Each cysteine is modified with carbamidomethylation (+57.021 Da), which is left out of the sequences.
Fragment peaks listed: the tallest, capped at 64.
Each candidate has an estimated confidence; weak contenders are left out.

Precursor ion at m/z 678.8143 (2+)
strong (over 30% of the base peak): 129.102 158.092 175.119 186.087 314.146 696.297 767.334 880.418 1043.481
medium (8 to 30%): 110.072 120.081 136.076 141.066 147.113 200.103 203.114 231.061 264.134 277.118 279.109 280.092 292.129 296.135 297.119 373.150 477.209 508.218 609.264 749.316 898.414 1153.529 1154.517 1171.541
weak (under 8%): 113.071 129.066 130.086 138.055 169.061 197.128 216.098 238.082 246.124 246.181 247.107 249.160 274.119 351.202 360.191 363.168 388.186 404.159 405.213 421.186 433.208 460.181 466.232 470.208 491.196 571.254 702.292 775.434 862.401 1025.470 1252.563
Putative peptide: NAQYIASTSMDR (confidence 99%)
Mods: none; Error: +0.1 ppm; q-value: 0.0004; Order not shown by the fragments: N1-A2, M10-D11
Peaks accounted for:
mz,ion
175.119,y(1)
421.186,y(3)
508.218,y(4)
609.264,y(5)
696.297,y(6)
767.334,y(7)
880.418,y(8)
1043.481,y(9)
1171.541,y(10)
186.087,b(2)
314.146,b(3)
477.209,b(4)
404.159,y(3)-NH3
491.196,y(4)-NH3
862.401,y(8)-H2O
1025.470,y(9)-H2O
1153.529,y(10)-H2O
1154.517,y(10)-NH3
169.061,b(2)-NH3
296.135,b(3)-H2O
297.119,b(3)-NH3
460.181,b(4)-NH3
158.092,a(2)
200.103,internal AQ
264.134,internal QY-CO
292.129,internal QY
363.168,internal AQY
405.213,internal QYI
136.076,imm. Y

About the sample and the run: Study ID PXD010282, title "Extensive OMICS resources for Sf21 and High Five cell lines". The study's record names Spodoptera frugiperda and Trichoplusia ni. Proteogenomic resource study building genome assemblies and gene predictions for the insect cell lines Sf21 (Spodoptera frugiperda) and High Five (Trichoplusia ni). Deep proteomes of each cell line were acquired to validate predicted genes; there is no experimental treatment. Sample details: strain: Sf21; material: cells; extract: tryptic peptides, high pH reversed-phase prefractionated; method: MaxQuant Andromeda peak list, HCD FTMS. The peptides come from proteins digested with trypsin. The peak lists were processed by MaxQuant, which moves fragments of known charge to their 1+ m/z.